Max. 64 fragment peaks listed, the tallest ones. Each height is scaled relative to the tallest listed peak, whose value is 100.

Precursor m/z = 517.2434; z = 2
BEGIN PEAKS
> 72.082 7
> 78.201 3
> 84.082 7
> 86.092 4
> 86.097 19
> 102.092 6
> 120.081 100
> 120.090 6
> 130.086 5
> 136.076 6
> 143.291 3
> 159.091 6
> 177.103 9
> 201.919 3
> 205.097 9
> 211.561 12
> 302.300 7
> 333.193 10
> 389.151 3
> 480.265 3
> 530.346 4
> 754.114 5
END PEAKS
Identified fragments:
* 120.081 = F immonium
* 333.193 = y2
* 205.097 = b2
* 177.103 = a2
* 84.082 = K-NH3 immonium
* 136.076 = Y immonium
* 159.091 = W immonium
* 130.086 = y1-NH3
* 480.265 = y3
Candidate peptides:
1) FGGYEFWK (probable, 90%)
Mods: none | Molecular formula: C53H64N10O12 | Explained intensity: 66% | Bond coverage: 3 of 7 | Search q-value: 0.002 | Neutral mass: 1032.472 Da

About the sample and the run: The study covers Hordeum vulgare and Rhizopus arrhizus. Sample details: treatment: solid-state fermentation with Rhizopus oryzae; material: brewer's spent grain. Digestion protease: trypsin. Measured on Q Exactive HF (HCD).